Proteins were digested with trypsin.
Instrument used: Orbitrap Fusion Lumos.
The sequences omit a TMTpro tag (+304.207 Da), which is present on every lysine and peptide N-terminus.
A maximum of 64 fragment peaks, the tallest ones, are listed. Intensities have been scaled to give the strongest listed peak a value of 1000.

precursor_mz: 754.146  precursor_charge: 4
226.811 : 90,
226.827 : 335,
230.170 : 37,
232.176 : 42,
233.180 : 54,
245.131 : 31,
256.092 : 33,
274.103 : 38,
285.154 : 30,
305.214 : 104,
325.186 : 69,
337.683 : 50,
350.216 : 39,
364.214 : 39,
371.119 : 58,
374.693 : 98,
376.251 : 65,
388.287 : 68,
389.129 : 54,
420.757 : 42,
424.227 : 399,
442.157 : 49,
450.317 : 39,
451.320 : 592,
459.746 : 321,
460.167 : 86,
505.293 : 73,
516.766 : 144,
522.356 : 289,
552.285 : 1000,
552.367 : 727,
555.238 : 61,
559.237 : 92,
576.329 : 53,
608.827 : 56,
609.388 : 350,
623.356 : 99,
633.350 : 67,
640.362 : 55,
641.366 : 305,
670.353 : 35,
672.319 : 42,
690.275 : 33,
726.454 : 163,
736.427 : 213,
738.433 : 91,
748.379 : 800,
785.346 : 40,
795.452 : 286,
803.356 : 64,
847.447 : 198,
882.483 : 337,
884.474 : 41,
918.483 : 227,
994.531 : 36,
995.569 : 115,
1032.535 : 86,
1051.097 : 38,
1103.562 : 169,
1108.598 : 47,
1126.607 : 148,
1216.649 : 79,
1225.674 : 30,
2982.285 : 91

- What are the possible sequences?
  AEAGDVANAILDGTDAVMLSGESAK, probability 99%

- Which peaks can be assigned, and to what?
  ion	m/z
internal ML	245.131
internal DGT-H2O	256.092
internal DGT	274.103
internal VAN	285.154
tag ion	305.214
b1	376.251
internal DGTD	389.129
y1	451.320
b2	505.293
y2	522.356
b3	576.329
y3	609.388
b4	633.350
y4	738.433
b5	748.379
y5	795.452
b6	847.447
y6	882.483
b7	918.483
y7	995.569
b8	1032.535
b9	1103.562
y8-H2O	1108.598
y8	1126.607
b10	1216.649
y9	1225.674

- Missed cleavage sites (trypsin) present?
  No, none.

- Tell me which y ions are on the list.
  y1, y2, y3, y4, y5, y6, y7, y8 and y9.

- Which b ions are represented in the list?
  b1, b2, b3, b4, b5, b6, b7, b8, b9 and b10.